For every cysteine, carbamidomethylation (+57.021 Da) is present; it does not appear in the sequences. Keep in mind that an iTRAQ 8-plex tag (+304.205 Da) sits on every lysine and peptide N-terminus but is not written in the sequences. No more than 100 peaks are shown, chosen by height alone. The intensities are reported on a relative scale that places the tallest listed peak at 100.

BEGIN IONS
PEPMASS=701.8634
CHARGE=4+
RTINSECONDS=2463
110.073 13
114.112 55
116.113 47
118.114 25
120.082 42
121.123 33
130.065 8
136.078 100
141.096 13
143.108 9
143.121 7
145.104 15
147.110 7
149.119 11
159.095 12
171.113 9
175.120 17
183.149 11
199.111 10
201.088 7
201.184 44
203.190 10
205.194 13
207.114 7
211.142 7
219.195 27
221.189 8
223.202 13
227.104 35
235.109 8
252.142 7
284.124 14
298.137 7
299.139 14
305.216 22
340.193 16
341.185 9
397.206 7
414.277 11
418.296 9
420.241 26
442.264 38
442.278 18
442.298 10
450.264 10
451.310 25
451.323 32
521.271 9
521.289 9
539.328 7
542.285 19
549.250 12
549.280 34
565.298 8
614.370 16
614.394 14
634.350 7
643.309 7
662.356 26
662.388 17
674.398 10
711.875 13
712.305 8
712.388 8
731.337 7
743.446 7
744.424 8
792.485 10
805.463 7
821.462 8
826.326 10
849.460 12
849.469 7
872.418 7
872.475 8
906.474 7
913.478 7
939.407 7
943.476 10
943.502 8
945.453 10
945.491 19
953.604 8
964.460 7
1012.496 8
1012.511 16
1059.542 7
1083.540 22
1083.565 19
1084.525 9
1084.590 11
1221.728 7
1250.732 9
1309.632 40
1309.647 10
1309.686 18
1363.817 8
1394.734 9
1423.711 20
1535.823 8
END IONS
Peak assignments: 451.323 y(1) +K; 614.370 y(2) +Y; 872.475 y(4) +EE; 943.502 y(5) +A; 442.278 b(1) +H; 539.328 b(2) +P; 849.460 b(4) +YF; 1012.511 b(5) +Y; 1083.565 b(6) +A; 542.285 b(6)(2+); 1309.647 b(8) +PE; 711.875 b(9)(2+) +L; 1535.823 b(10) +L; 414.277 a(1); 674.398 a(3); 821.462 a(4); 110.073 immonium H; 136.078 immonium Y; 305.216 cleaved tag; 114.112 reporter; 116.113 reporter; 118.114 reporter
Hits: {"HPYFYAPELLYYAEEYK": 0.99}
PTMs: only the fixed ones
Theoretical neutral mass: 2803.4359 Da
Precursor error: -4.1 ppm
Share of listed intensity explained: 31%
Backbone bonds with an ion: 12 of 16
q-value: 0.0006
Taxon: Felis catus
Order not fixed by the main ion series: Y3-F4, P7-E8

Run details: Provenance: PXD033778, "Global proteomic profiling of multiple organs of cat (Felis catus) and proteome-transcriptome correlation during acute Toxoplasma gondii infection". Species sampled: Felis catus. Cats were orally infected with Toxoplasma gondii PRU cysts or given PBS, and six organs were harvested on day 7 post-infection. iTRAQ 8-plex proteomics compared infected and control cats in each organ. Sample conditions: time: 7 days post-infection. The proteins were cleaved with trypsin. Instrument = TripleTOF 5600.